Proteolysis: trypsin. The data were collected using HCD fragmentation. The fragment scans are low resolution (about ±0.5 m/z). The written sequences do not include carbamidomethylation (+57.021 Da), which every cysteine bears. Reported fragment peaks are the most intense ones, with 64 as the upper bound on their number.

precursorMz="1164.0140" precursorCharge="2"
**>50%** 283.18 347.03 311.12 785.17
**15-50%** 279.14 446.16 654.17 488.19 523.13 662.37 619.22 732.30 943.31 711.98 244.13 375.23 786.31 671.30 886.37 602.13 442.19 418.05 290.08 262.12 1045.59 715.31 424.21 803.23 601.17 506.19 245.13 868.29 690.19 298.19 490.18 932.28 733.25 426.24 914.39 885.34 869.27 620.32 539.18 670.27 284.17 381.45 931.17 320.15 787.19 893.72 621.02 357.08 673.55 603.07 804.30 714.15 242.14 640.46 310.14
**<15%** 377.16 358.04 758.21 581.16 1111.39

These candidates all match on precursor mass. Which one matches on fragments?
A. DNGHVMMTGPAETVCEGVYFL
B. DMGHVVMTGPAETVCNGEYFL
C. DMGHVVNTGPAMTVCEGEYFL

A, peptide DNGHVMMTGPAETVCEGVYFL.

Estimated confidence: very strong
Explained peaks:
- 279.14: y2
- 424.21: y3-H2O or b4
- 442.19: y3
- 506.19: b5-NH3
- 523.13: b5
- 654.17: b6
- 671.30: b13++
- 785.17: b7
- 786.31: b7 isotope
- 868.29: b8-H2O
- 886.37: b8
- 943.31: b9
- 1111.39: b11